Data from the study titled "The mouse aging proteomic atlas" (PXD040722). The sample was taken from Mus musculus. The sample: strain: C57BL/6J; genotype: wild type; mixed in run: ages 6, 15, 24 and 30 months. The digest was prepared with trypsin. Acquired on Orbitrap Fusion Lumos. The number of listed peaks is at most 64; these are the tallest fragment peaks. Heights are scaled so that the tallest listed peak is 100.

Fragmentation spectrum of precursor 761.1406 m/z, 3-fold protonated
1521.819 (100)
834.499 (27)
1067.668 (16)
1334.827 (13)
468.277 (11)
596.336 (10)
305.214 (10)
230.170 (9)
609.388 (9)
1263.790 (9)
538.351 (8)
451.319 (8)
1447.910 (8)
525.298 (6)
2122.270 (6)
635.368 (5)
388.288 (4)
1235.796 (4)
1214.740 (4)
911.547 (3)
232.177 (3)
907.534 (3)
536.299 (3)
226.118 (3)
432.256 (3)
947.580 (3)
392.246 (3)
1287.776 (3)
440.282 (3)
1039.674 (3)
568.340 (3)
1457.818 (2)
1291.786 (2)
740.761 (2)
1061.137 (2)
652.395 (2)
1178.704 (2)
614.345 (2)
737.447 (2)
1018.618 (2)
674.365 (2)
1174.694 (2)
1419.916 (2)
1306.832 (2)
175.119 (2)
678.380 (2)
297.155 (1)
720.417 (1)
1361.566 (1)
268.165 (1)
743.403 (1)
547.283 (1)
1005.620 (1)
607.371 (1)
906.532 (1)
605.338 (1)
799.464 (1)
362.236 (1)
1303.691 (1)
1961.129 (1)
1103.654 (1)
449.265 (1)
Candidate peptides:
#1 (tmtpro)-SGSVK(tmtpro)PVALPQASK(tmtpro) (almost certain)
Calculated monoisotopic mass: 2280.3987 Da; Error: +0.6 ppm; Explained intensity: 42%; Backbone bonds with an ion: 12 of 13; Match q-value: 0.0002; Protein's organism: Mus musculus; Measured neutral mass: 2280.400 Da; Order taken from the database: P6-V7
Labelled peaks: 451.319 is y1+; 538.351 is y2+; 609.388 is y3+; 737.447 is y4+; 834.499 is y5+; 947.580 is y6+; 1018.618 is y7+; 1214.740 is y9+; 392.246 is b1+; 449.265 is b2+; 536.299 is b3+; 635.368 is b4+; 1067.668 is b5+; 1263.790 is b7+; 1334.827 is b8+; 1447.910 is b9+; 720.417 is y4-NH3+; 907.534 is b13-NH3++; 607.371 is a4+; 1039.674 is a5+; 1235.796 is a7+; 1306.832 is a8+; 1419.916 is a9+; 268.165 is int(PVA); 297.155 is int(PQA); 305.214 is whole tag